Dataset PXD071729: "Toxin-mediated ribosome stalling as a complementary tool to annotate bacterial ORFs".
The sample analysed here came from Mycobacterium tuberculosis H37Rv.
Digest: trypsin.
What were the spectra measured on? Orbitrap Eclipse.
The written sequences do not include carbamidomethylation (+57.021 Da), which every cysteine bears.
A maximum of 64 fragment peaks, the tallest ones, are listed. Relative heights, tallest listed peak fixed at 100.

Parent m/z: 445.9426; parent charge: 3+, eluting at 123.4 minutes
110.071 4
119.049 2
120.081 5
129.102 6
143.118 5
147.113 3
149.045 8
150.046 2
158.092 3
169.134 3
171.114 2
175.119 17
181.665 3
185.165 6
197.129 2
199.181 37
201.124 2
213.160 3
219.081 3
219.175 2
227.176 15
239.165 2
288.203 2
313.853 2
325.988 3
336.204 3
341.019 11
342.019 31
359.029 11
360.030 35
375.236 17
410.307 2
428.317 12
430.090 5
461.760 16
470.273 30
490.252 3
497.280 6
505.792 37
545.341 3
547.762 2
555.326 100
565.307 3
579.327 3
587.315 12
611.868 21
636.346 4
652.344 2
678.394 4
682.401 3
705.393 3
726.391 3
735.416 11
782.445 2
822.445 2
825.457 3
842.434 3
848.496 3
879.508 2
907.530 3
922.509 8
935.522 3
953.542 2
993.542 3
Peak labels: internal VA-CO = 143.12, y1-NH3 = 158.09, internal PV-CO = 169.13, internal VA = 171.11, y1 = 175.12, internal LV-CO = 185.17, internal PV = 197.13, a2 = 199.18, internal SL = 201.12, internal LV = 213.16, b2 = 227.18, y2 = 288.20, y3 = 375.24, y8-NH3++ = 461.76, y8++ = 470.27, y9-NH3++ = 497.28, y9++ = 505.79, y10++ = 555.33, internal PVRPD = 565.31, y5 = 587.32, y11++ = 611.87, internal PVRPDS = 652.34, y6-NH3 = 726.39, y7-NH3 = 825.46, y8-NH3 = 922.51, y9-NH3 = 993.54
Call: LLVAPVRPDSLR, 99%
Modifications: none | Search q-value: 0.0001 | From protein: Uncharacterized protein (Rv0349, O06300) | Protein's organism: Mycobacterium tuberculosis | Stretches of unproven order: P5-R7, P8-D9